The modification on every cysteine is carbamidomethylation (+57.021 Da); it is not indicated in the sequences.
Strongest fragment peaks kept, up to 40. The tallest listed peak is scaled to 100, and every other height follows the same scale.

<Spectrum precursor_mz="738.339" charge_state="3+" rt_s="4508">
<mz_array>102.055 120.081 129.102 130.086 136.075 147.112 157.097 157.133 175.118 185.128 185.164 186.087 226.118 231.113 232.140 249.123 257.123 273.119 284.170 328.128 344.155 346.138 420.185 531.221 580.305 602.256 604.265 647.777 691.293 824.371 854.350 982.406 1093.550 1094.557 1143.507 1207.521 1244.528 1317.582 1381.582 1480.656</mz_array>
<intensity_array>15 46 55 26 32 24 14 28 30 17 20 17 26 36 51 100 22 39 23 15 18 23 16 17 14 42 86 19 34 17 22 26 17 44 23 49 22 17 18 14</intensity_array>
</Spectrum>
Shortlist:
* EFSGQALVSSPQQYM[Oxidation]EMHK (prob. 0.65)
* EFSGQALVSSPQQYMEM[Oxidation]HK (prob. 0.30)
These differ only in where the modification sits.
Measured neutral mass: 2211.995 Da
Annotated peaks for the first candidate: {"a1": 102.055, "imm. F": 120.081, "y1-H2O": 129.102, "y1-NH3": 130.086, "imm. Y": 136.075, "y1": 147.112, "internal AL-CO": 157.133, "internal AL": 185.128, "internal GQ": 186.087, "internal PQ": 226.118, "a2": 249.123, "internal QQ": 257.123, "internal SGQ": 273.119, "y2": 284.170, "internal SGQA": 344.155, "b3-H2O": 346.138, "internal QQY": 420.185, "b5-H2O": 531.221, "b6-H2O": 602.256, "y9(2+)": 604.265, "y10(2+)": 647.777, "y5": 691.293, "y14-NH3(2+)": 824.371, "y6": 854.350, "y7": 982.406, "y9": 1207.521, "y11-CH4SO": 1317.582, "y11": 1381.582, "y12": 1480.656}

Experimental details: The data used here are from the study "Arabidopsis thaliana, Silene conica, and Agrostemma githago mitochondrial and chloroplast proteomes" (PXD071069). Sample conditions: organism: Arabidopsis thaliana; strain: Col-0; material: purified chloroplasts from rosette leaves; time: about 9 weeks after sowing; medium: potting mix, short day (10 h light); extract: PreOmics iST lysis, S-trap tryptic digest. Digestion of the proteins employed trypsin. Fragmentation by HCD; spectra measured on Q Exactive HF.